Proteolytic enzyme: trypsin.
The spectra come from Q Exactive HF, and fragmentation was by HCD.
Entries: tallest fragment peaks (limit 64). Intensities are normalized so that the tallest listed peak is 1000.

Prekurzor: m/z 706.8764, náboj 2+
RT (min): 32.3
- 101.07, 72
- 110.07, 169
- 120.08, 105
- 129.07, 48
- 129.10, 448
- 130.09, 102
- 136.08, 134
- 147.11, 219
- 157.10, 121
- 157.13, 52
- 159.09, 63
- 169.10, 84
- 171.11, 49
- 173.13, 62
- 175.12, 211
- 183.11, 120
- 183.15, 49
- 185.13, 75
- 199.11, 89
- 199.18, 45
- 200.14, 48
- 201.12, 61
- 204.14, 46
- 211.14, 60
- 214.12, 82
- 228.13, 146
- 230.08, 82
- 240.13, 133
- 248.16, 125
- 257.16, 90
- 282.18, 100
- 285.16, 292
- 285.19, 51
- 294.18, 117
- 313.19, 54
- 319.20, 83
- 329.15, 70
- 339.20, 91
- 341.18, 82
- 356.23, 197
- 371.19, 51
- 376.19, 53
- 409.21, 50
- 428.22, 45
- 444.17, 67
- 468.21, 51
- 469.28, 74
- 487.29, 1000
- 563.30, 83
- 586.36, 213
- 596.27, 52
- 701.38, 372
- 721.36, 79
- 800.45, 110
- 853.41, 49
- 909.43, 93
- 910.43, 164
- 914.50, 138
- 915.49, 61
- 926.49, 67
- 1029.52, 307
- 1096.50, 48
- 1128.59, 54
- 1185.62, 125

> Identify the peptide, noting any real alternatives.
* AGVGVDNVDVPAATK 0.99

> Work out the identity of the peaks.
- a(2), 101.07
- b(2), 129.07
- y(1)-18, 129.10
- y(1)-17, 130.09
- y(1), 147.11
- int(GV), 157.10
- int(PA), 169.10
- a(3), 200.14
- int(NV), 214.12
- b(3), 228.13
- int(DN), 230.08
- int(PAA), 240.13
- y(2), 248.16
- a(4), 257.16
- b(4), 285.16
- int(GVGV), 313.19
- y(3), 319.20
- int(VDN), 329.15
- int(VPAA), 339.20
- int(PAAT), 341.18
- int(VGVD), 371.19
- int(VDNV), 428.22
- int(DNVD), 444.17
- y(5)-18, 469.28
- y(5), 487.29
- y(6), 586.36
- b(7)-17, 596.27
- y(7), 701.38
- y(8), 800.45
- b(10)-17, 909.43
- y(9), 914.50
- y(10), 1029.52
- y(11), 1128.59
- y(12), 1185.62